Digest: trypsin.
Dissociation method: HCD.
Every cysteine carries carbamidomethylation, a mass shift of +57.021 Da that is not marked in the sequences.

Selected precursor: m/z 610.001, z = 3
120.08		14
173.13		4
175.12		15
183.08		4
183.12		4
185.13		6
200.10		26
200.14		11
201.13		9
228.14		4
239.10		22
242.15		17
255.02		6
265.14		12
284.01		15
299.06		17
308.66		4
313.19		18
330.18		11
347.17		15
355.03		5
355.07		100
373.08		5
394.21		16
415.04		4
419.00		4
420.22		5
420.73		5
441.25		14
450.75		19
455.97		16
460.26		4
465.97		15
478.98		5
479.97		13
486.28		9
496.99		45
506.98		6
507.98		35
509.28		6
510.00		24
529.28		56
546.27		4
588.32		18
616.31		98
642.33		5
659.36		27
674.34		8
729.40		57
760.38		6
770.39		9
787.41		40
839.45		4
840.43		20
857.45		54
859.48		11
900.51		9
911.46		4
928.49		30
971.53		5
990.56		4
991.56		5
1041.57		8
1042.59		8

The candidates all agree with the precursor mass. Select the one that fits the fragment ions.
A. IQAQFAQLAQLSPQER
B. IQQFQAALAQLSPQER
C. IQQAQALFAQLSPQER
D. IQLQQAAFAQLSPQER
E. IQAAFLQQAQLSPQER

A
Match counts for b and y ions: 17 for A, 13 for B, 12 for C, 11 for D and 12 for E.

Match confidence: 99%
Peak annotations: y(5) (616.31) | y(6) (729.40) | y(4) (529.28) | y(7) (857.45) | b(7) (787.41) | y(8) (928.49) | b(6) (659.36) | int(QA) (200.10) | y(7)-NH3 (840.43) | b(5) (588.32) | b(3) (313.19) | b(2) (242.15) | int(AQF) (347.17) | y(1) (175.12) | immonium F (120.08) | b(4) (441.25) | y(4)++ (265.14) | int(LS) (201.13) | b(7)-NH3 (770.39) | b(8) (900.51) | y(9) (1041.57) | int(LA) (185.13) | b(6)-NH3 (642.33) | y(7)-NH3++ (420.73) | b(9) (971.53) | y(7)-H2O++ (420.22) | y(8)-NH3 (911.46) | int(FAQL) (460.26) | y(7)-H2O (839.45) | y(5)++ (308.66) | int(LS-CO) (173.13) | int(LS-H2O) (183.12)